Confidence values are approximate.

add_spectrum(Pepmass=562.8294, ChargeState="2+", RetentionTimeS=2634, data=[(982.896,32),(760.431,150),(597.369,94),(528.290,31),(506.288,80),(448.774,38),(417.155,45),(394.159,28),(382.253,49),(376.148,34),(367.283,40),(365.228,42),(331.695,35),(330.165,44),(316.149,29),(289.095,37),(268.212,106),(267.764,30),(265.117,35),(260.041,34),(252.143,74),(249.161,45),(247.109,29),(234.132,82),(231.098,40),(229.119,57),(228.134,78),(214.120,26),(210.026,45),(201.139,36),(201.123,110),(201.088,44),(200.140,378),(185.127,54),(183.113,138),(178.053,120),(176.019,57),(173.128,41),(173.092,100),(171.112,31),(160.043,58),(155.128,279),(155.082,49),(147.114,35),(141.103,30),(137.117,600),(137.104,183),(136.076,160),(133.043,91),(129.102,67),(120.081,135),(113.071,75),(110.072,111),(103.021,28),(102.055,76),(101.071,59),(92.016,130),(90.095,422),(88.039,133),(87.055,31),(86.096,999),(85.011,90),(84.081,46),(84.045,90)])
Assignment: IDK(+8)YTEVLK(+8) - 0.99
Theoretical neutral mass: 1123.6460 Da
Precursor error: -1.5 ppm
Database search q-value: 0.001
Source protein: Large ribosomal subunit protein uL13 (RPL13A, P40429)
Position in protein: 189-197
Taxon: Homo sapiens
Observed mass: 1123.644 Da
Stretches of unproven order: T5-E6
Fragment assignments: 155.128 y1, 268.212 y2, 367.283 y3, 597.369 y5, 760.431 y6, 448.774 y7++, 506.288 y8++, 229.119 b2, 365.228 b3, 528.290 b4, 137.117 y1-H2O, 201.123 a2, 330.165 int TEV, 376.148 int YTE-H2O, 394.159 int YTE, 84.045 imm(E-H2O), 86.096 imm(L/I), 88.039 imm(D), 102.055 imm(E), 136.076 imm(Y)

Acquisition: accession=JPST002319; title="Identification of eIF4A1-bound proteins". The sample was obtained from Homo sapiens. The sample: strain: HEK293; material: cells; extract: streptavidin pulldown; silac mix: light naive cells vs heavy SBP-tagged eIF4A1-expressing cells. The peptides result from digestion with trypsin. Tandem mass spectra were obtained on Q Exactive.